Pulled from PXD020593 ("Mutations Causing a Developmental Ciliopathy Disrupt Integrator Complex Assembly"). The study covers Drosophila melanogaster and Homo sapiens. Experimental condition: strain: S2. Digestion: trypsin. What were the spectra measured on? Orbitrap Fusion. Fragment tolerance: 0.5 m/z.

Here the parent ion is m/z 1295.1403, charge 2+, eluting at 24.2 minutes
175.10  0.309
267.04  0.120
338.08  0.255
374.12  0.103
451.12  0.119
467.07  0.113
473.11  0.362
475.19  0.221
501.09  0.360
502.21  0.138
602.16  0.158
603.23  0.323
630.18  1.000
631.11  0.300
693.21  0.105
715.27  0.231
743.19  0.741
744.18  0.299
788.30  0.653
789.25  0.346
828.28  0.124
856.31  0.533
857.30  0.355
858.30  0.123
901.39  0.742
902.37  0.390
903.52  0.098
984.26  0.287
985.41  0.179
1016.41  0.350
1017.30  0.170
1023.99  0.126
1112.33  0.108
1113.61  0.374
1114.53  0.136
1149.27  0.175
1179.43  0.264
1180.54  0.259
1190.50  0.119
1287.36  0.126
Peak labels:
- y1+ +R, 175.10
- y3+ +QA, 374.12
- y4+ +T, 475.19
- y5+ +Q, 603.23
- y7+ +GQ, 788.30
- y8+ +I, 901.39
- y9+ +D, 1016.41
- y10+ +Y, 1179.43
- y19++, 1113.61
- y20++ +A, 1149.27
- b4+, 501.09
- b5+ +E, 630.18
- b6+ +L, 743.19
- b7+ +L, 856.31
- b8+ +Q, 984.26
- b9+ +Q, 1112.33
- a4+, 473.11
- a5+, 602.16
- a6+, 715.27
- a7+, 828.28
- b4+ iso1, 502.21
- b5+ iso1, 631.11
- b6+ iso1, 744.18
- y7+ iso1, 789.25
- b7+ iso1, 857.30
- y8+ iso1, 902.37
- b8+ iso1, 985.41
- y9+ iso1, 1017.30
Assignment: YEAHELLQQNAIYDIGQQTQAR
Confidence: 99%
Next best: none
Monoisotopic mass: 2588.2619 Da
Mass error: +1.6 ppm
Intensity explained: 85%
Backbone bonds with an ion: 16 of 21
Organism: Drosophila melanogaster
Measured neutral mass: 2588.266 Da